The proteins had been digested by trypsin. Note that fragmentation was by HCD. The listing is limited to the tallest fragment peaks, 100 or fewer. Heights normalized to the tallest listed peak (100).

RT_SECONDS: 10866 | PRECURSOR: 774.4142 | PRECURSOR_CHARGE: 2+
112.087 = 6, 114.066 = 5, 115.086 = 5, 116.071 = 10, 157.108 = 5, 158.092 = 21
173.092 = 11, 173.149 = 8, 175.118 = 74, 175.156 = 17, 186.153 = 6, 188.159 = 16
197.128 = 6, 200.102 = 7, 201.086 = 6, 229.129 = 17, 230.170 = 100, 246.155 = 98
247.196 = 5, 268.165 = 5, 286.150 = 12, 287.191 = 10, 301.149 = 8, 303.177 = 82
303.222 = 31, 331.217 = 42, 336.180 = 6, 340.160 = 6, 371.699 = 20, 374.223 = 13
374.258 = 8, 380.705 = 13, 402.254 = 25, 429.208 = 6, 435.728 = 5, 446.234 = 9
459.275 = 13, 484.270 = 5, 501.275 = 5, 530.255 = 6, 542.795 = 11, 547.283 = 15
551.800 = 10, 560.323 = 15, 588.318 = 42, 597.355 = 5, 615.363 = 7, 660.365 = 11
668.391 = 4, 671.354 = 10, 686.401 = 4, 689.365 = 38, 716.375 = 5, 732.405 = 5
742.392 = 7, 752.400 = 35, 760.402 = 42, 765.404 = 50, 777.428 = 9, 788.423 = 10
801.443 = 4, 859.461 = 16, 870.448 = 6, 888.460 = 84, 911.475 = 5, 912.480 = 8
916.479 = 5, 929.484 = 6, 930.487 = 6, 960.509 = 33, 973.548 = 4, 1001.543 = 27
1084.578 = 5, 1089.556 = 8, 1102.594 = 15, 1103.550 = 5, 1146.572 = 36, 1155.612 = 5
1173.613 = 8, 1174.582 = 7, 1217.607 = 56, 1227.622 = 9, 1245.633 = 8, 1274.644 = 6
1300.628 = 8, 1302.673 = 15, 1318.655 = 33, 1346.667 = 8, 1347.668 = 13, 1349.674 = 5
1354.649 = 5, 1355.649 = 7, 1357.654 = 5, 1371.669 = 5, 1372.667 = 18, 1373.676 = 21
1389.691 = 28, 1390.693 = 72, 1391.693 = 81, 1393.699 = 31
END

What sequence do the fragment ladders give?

The uncharged mass of the precursor at m/z 774.4142 (2+) is 1546.814 Da.

Here is the y series, read from the C-terminus and starting from water plus a proton (19.018):
y1 175.118: +156.100 = R
y2 246.155: +71.037 = A
y4 446.234: +200.079 = tentatively A + E, order unknown
y5 547.283: +101.049 = T
y6 660.365: +113.082 = L/I
y7 788.423: +128.058 = Q
y8 859.461: +71.038 = A
y9 960.509: +101.048 = T
y10 1089.556: +129.047 = E
y11 1146.572: +57.016 = G
y12 1217.607: +71.035 = A
From the final y ion to the full peptide (MH+): 330.21 = T with the terminal +229.16

Reading the b ions from the N-terminus, with a proton (1.007) as the start:
b1 331.217: +330.210 = T with the terminal +229.16
b2 402.254: +71.037 = A
b3 459.275: +57.021 = G
b4 588.318: +129.043 = E
b5 689.365: +101.047 = T
b6 760.402: +71.037 = A
b7 888.460: +128.058 = Q
b8 1001.543: +113.083 = L/I
b9 1102.594: +101.051 = T
b11 1302.673: +200.079 = tentatively A + E, order unknown
Spacing between the final b ion and MH+ minus water: 227.14 = tentatively A + R, or L/I + N, or Q + V, order unknown

What the steps support is [TMT6plex]-TAGETAQLT[200.079 Da]AR; they leave the rest open. L = Leu or Ile.

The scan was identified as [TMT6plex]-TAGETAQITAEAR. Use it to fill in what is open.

AE accounts for the 200.079 gap (calc. 200.080).
Its calculated mass is 1546.815 Da, and the precursor gives 1546.814.

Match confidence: 0.99
Fragment ions: tag ion = 230.170, y2 = 246.155, b7 = 888.460, y1 = 175.118, y12 = 1217.607, precursor-H2O++ = 765.404, b1 = 331.217, b6 = 760.402, b4 = 588.318, b5 = 689.365, y11 = 1146.572, y9 = 960.509, a1 = 303.222, b8 = 1001.543, b2 = 402.254, y1-NH3 = 158.092, y2-NH3 = 229.129, y8 = 859.461, b11 = 1302.673, a4 = 560.323, b9 = 1102.594, y5 = 547.283, b3 = 459.275, int(TA) = 173.092, y6 = 660.365, b5-H2O = 671.354, y7 = 788.423, y4 = 446.234, y10 = 1089.556, a2 = 374.258, int(TAQ) = 301.149, int(AQ) = 200.102, b6-H2O = 742.392, b7-H2O = 870.448, R-NH3 immonium = 112.087, y5-NH3 = 530.255, int(AE) = 201.086, y4-NH3 = 429.208, a6 = 732.405, b10-H2O = 1155.612, b9-H2O = 1084.578, y1-H2O = 157.108, a8 = 973.548